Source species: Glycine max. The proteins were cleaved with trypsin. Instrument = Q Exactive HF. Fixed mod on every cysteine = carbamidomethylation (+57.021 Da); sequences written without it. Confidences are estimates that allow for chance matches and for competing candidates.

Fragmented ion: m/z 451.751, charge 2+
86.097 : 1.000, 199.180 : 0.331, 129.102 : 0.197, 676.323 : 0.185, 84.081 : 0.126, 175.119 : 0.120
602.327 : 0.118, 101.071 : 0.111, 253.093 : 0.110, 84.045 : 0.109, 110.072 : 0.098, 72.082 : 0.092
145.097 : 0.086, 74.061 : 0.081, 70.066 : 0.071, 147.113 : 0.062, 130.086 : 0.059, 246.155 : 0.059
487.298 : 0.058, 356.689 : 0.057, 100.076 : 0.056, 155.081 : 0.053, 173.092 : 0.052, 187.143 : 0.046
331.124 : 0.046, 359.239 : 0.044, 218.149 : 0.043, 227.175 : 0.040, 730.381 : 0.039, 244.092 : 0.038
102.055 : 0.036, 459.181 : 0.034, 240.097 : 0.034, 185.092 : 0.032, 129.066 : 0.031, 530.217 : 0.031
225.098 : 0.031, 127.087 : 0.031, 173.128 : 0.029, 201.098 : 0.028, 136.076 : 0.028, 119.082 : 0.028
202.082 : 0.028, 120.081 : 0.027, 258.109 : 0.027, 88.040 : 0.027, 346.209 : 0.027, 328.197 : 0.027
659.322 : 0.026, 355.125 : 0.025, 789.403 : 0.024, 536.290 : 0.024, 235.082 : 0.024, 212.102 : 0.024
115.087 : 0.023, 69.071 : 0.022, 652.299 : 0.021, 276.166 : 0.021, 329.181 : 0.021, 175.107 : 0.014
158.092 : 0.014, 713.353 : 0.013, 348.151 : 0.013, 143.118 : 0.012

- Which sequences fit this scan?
  IISNEQAK
Conf.: firm

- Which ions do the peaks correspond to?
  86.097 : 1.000 imm. L/I, 199.180 : 0.331 a2, 129.102 : 0.197 y1-18, 676.323 : 0.185 y6, 84.081 : 0.126 imm. K-17, 175.119 : 0.120 ?
602.327 : 0.118 ?, 101.071 : 0.111 imm. Q, 253.093 : 0.110 ?, 84.045 : 0.109 imm. E-18, 110.072 : 0.098 ?, 72.082 : 0.092 ?
145.097 : 0.086 ?, 74.061 : 0.081 ?, 70.066 : 0.071 ?, 147.113 : 0.062 y1, 130.086 : 0.059 y1-17, 246.155 : 0.059 ?
487.298 : 0.058 ?, 356.689 : 0.057 ?, 100.076 : 0.056 ?, 155.081 : 0.053 ?, 173.092 : 0.052 ?, 187.143 : 0.046 ?
331.124 : 0.046 internal SNE, 359.239 : 0.044 ?, 218.149 : 0.043 y2, 227.175 : 0.040 b2, 730.381 : 0.039 ?, 244.092 : 0.038 internal NE
102.055 : 0.036 imm. E, 459.181 : 0.034 internal SNEQ, 240.097 : 0.034 internal EQ-18, 185.092 : 0.032 ?, 129.066 : 0.031 ?, 530.217 : 0.031 ?
225.098 : 0.031 ?, 127.087 : 0.031 ?, 173.128 : 0.029 ?, 201.098 : 0.028 ?, 136.076 : 0.028 ?, 119.082 : 0.028 ?
202.082 : 0.028 internal SN, 120.081 : 0.027 ?, 258.109 : 0.027 internal EQ, 88.040 : 0.027 ?, 346.209 : 0.027 y3, 328.197 : 0.027 y3-18
659.322 : 0.026 ?, 355.125 : 0.025 ?, 789.403 : 0.024 y7, 536.290 : 0.024 ?, 235.082 : 0.024 ?, 212.102 : 0.024 ?
115.087 : 0.023 ?, 69.071 : 0.022 ?, 652.299 : 0.021 ?, 276.166 : 0.021 ?, 329.181 : 0.021 y3-17, 175.107 : 0.014 ?
158.092 : 0.014 ?, 713.353 : 0.013 ?, 348.151 : 0.013 ?, 143.118 : 0.012 ?

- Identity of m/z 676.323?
  The peak at m/z 676.323 is the ion y6, which here means the last 6 residues (SNEQAK), charge 1+.

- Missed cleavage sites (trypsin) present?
  None present.

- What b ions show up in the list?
  b2.

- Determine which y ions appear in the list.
  y1, y2, y3, y6 and y7.